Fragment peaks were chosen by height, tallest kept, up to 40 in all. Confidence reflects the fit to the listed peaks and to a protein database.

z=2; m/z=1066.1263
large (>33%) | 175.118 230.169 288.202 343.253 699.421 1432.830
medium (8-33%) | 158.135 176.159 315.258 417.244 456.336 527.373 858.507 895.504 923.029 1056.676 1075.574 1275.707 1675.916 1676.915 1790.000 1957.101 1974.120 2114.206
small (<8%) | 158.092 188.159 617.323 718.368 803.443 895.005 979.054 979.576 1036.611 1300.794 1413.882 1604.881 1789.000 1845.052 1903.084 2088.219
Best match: (tmt)-ILAGDK(tmt)PFITAEELR (0.99)
Molecular formula: C92[13C]8H165N21[15N]2O27; Calculated mass: 2130.2454 Da; Error: -3.5 ppm; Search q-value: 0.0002; Observed mass: 2130.238 Da; Stretches of unproven order: G4-D5, P7-F8, A11-E12
Ion assignments: 158.09 -> y_1-NH3; 175.12 -> y_1; 230.17 -> whole tag; 288.20 -> y_2; 315.26 -> a_1; 343.25 -> b_1; 417.24 -> y_3; 456.34 -> b_2; 527.37 -> b_3; 617.32 -> y_5; 699.42 -> b_5; 718.37 -> y_6; 895.01 -> y_14^2; 1056.68 -> b_6; 1075.57 -> y_9; 1300.79 -> b_8; 1413.88 -> b_9; 1432.83 -> y_10; 1604.88 -> y_12; 1675.92 -> y_13; 1676.92 -> y_13 13C; 1789.00 -> y_14

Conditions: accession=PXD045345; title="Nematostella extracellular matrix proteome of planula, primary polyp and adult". Species: Nematostella vectensis. Sample details: material: decellularized mesoglea (extracellular matrix). Cleaved with trypsin. Which instrument? Q Exactive.